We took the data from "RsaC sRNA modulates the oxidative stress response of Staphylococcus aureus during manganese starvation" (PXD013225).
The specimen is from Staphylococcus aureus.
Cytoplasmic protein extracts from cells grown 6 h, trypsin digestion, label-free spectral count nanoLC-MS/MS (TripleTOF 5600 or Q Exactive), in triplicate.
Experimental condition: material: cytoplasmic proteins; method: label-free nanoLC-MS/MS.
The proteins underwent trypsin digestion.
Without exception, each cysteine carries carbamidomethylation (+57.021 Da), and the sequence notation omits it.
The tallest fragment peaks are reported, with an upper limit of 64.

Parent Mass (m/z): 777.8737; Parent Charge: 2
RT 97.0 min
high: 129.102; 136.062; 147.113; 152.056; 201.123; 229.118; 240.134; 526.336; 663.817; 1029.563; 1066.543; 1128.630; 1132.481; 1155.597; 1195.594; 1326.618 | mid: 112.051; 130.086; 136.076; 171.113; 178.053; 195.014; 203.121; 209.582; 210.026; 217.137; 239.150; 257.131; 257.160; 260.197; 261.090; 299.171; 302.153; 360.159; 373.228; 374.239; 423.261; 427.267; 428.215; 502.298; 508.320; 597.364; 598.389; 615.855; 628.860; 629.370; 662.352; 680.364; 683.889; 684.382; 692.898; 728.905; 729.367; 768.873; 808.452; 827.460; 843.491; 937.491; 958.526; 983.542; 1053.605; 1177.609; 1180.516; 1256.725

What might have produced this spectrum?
{"DIMEEEKQEYLK": "very high"}

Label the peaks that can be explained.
[(201.123, "a2"), (129.102, "y1-18"), (663.817, "y10^2"), (229.118, "b2"), (1195.594, "y9"), (147.113, "y1"), (1066.543, "y8"), (1326.618, "y10"), (1132.481, "b9"), (136.076, "imm(Y)"), (130.086, "y1-17"), (937.491, "y7"), (808.452, "y6"), (423.261, "y3"), (768.873, "precursor-18^2"), (360.159, "b3"), (680.364, "y5"), (662.352, "y5-18"), (260.197, "y2")]
Probably mixed in: VAQKVADELVQAGVK (2+, m/z 777.95): b2 171.113, b3 299.171, y4 374.239, b4 427.267, y5 502.298, b5 526.336, y8 843.491, y9 958.526, y10 1029.563, y11 1128.630, y12 1256.725